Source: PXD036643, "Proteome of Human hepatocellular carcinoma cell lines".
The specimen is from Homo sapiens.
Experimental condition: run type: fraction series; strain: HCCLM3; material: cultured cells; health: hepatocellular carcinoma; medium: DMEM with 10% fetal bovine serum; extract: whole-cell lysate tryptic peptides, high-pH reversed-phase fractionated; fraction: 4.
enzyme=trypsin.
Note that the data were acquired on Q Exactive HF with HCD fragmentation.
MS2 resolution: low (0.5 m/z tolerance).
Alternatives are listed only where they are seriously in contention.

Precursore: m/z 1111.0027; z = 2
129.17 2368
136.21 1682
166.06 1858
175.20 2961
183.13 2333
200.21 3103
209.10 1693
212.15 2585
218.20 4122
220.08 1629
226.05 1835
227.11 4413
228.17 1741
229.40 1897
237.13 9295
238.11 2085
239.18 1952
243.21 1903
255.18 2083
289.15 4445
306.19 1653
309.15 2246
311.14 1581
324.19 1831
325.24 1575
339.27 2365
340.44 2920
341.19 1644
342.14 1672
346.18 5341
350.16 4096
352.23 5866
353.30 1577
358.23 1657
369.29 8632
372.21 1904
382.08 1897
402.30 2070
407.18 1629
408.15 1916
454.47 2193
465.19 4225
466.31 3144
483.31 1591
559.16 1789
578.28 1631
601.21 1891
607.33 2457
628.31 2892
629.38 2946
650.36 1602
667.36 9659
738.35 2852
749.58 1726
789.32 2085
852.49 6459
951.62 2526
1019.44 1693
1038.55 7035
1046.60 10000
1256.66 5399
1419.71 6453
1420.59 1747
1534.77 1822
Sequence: GC(cam)QVNQDYFASVNAPSNPPR [0.99]
Error: -4.9 ppm
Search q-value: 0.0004
Protein: General vesicular transport factor p115 (USO1, O60763)
Species: Homo sapiens
Fragment matches: immonium Y at 136.21, y1 at 175.20, b2 at 218.20, y2-NH3 at 255.18, b3 at 346.18, y3-NH3 at 352.23, y3-NH3+i at 353.30, y3 at 369.29, y4 at 483.31, b5 at 559.16, y6-NH3 at 650.36, y6 at 667.36, y7 at 738.35, y8 at 852.49, y9 at 951.62, y10 at 1038.55, y12 at 1256.66, y13 at 1419.71, y13+i at 1420.59, y14 at 1534.77